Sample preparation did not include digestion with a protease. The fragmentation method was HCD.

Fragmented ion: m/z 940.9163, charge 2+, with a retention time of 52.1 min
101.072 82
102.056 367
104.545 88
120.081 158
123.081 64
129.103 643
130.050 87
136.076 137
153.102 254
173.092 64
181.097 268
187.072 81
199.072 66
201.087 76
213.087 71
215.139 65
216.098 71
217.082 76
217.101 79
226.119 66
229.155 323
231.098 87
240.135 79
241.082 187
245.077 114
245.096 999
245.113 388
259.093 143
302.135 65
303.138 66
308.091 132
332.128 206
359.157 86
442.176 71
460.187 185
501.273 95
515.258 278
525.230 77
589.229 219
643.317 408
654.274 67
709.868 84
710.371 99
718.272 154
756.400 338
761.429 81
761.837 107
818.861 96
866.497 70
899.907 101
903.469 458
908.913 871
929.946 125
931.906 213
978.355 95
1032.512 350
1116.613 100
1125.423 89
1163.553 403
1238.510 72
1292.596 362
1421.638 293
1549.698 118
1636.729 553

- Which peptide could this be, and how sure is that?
  PM[Oxidation]SQEEMEFIQRGGPE 99%

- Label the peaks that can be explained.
  b2 at 245.10 | precursor-CH4SO++ at 908.91 | y8 at 903.47 | y6 at 643.32 | y10 at 1163.55 | y2 at 245.11 | immonium E at 102.06 | y11 at 1292.60 | y9 at 1032.51 | y7 at 756.40 | y12 at 1421.64 | y5 at 515.26 | b2-CH4SO at 181.10 | b5 at 589.23 | precursor-H2O++ at 931.91 | b3 at 332.13 | internal EE-H2O at 241.08 | b4 at 460.19 | immonium F at 120.08 | b6 at 718.27 | internal EE at 259.09 | y13 at 1549.70 | b12++ at 761.84 | b14++ at 818.86 | b8 at 978.36 | b9 at 1125.42 | y1-H2O at 130.05 | internal EE-CO at 231.10 | y4 at 359.16 | immonium Q at 101.07 | a2 at 217.10 | b5-CH4SO at 525.23 | b10 at 1238.51 | internal SQ at 216.10 | b4-H2O at 442.18 | b6-CH4SO at 654.27 | y3 at 302.14

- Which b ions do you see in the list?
  b2, b3, b4, b5, b6, b8, b9, b10, b12 and b14.

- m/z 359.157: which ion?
  At m/z 359.157 the ion is y4, which denotes the last 4 residues (GGPE), charge 1+.